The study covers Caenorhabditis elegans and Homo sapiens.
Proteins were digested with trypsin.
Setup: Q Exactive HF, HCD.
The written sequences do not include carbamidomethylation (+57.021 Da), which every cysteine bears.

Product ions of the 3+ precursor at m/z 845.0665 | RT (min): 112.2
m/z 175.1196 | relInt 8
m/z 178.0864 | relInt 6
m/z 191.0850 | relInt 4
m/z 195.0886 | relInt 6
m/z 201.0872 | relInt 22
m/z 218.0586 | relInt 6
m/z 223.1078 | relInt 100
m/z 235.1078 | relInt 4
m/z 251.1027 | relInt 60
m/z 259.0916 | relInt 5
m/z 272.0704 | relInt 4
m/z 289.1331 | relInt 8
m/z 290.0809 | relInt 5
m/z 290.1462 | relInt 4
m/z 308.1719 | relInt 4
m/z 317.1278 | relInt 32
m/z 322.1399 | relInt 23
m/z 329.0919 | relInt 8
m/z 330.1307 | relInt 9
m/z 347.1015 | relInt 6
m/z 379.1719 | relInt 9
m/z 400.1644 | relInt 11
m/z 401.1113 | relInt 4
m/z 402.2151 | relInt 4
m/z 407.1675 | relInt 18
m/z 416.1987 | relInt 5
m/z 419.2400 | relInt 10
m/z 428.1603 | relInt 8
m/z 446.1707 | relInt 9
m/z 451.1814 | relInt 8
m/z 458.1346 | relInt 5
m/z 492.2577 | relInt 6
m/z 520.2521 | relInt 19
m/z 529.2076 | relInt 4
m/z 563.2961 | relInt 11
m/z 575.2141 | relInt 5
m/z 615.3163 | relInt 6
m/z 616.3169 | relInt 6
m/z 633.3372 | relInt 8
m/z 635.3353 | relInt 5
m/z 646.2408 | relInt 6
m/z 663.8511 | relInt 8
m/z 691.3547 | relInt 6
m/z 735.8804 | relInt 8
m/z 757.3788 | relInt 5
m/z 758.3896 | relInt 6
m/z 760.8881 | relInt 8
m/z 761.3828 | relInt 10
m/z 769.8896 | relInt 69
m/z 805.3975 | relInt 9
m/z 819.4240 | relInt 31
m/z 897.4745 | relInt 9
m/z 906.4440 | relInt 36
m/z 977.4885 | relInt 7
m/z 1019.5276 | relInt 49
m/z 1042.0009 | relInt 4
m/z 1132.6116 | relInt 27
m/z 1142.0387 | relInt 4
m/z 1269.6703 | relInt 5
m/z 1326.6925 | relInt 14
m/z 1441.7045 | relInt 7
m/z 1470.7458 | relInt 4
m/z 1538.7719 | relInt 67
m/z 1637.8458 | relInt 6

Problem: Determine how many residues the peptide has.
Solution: Residue count: 23.

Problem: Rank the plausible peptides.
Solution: SYAEECGVVPDGHIITNQGSPFR
Match confidence: 99%

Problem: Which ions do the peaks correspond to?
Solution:
ion	m/z
a(2)	223.1078
y(14)^2	769.8896
y(14)	1538.7719
b(2)	251.1027
y(9)	1019.5276
y(8)	906.4440
int CGV	317.1278
y(15)^2	819.4240
y(10)	1132.6116
b(3)	322.1399
int AE	201.0872
int PDGHI	520.2521
int PDGH	407.1675
y(12)	1326.6925
y(5)	563.2961
y(3)	419.2400
y(14)-NH3^2	761.3828
int AEE	330.1307
y(7)	805.3975
y(17)^2	897.4745
int ECGV	446.1707
y(12)^2	663.8511
y(14)-H2O^2	760.8881
int PDGHII	633.3372
b(4)	451.1814
y(1)	175.1196
int ECG-H2O	329.0919
y(18)^2	977.4885
y(13)	1441.7045
y(15)	1637.8458
int ECG	347.1015
int GH	195.0886
int CG	218.0586
y(6)	691.3547
int CGVV	416.1987
int EE	259.0916
y(11)	1269.6703
int EC	290.0809
y(11)^2	635.3353
y(19)^2	1042.0009
y(3)-NH3	402.2151
int GHI	308.1719
int EC-H2O	272.0704
int YA	235.1078
y(21)^2	1142.0387

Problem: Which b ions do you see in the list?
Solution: b2, b3 and b4.

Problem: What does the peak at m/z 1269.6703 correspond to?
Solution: The ion y(11) accounts for m/z 1269.6703: the last 11 residues (HIITNQGSPFR), charge 1+.

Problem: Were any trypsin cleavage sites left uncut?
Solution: No site was missed.

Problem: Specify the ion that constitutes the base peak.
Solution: m/z 223.1078 is due to a(2), that is, the first 2 residues (SY), charge 1+, minus CO.